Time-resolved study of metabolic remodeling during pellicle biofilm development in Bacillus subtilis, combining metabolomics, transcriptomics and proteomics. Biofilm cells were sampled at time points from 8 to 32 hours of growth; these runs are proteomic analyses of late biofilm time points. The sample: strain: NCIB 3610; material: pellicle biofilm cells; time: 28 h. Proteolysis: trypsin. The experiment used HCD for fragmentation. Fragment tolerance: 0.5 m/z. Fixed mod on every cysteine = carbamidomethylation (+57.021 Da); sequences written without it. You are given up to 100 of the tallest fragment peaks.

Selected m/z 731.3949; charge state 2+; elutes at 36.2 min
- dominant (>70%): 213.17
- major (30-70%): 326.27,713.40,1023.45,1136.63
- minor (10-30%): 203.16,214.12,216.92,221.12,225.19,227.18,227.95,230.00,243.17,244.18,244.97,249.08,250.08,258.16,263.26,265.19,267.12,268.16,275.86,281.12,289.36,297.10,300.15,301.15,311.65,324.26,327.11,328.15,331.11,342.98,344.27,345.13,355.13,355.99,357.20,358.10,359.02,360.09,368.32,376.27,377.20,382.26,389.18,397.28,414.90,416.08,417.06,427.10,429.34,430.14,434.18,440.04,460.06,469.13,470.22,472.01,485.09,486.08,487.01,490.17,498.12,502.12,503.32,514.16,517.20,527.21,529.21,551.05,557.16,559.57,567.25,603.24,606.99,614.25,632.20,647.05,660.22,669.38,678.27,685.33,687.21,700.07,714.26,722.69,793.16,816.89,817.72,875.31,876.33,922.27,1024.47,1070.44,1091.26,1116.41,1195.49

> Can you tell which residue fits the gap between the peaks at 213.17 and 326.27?
Taking the difference yields 113.10, in agreement with leucine or isoleucine (L/I), residue mass 113.08.

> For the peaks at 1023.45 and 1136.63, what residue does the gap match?
They sit 113.18 apart, and that matches leucine or isoleucine (L/I) (residue mass 113.08).

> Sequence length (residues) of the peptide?
14 residues in total.

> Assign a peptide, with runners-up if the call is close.
LVLLTEDASSNTAK - confident

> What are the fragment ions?
ion	m/z
y7	678.27
y9	922.27
y10	1023.45
y11	1136.63
b2	213.17
b3	326.27
b6	669.38
prec-H2O++	722.69
y10 13C	1024.47

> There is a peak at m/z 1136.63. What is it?
m/z 1136.63, ion y11, the last 11 residues (LTEDASSNTAK), charge 1+.

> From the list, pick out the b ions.
b2, b3 and b6.

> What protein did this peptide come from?
RNA-binding protein YlxQ (rulQ, P32729), residues 37 to 50.